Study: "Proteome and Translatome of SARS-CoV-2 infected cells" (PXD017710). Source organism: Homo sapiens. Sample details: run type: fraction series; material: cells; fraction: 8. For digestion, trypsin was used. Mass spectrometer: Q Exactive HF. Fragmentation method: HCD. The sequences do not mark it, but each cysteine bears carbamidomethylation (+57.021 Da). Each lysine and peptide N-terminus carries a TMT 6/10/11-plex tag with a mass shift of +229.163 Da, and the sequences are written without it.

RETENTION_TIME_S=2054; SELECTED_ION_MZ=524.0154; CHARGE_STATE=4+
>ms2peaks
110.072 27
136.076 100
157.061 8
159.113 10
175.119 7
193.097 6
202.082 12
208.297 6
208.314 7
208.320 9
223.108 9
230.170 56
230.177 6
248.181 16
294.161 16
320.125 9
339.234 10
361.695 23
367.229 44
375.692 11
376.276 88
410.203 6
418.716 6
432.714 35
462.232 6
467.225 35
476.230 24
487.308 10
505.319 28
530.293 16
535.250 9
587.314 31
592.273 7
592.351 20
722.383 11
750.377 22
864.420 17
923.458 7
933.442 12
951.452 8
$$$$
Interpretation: HYGYNSYSVSNSEK
Estimated probability: 0.99
Modifications: only the fixed ones
Chemical formula: C87[13C]8H139N21[15N]2O30
Calculated mass: 2092.0267 Da
Backbone bonds with an ion: 9 of 13
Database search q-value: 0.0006
Source protein: Cathepsin B (CTSB, P07858)
Taxon: Homo sapiens
Precursor neutral mass: 2092.032 Da
Ions assigned:
110.072 immonium H
136.076 immonium Y
202.082 int. NS
230.170 intact tag
294.161 b3++
339.234 a1+
367.229 b1+
375.692 b4++
376.276 y1+
432.714 b5++
467.225 b6-H2O++
476.230 b6++
487.308 y2-H2O+
505.319 y2+
530.293 b2+
587.314 b3+
592.273 b8-H2O++
592.351 y3+
722.383 a4+
750.377 b4+
864.420 b5+
923.458 a6+
933.442 b6-H2O+
951.452 b6+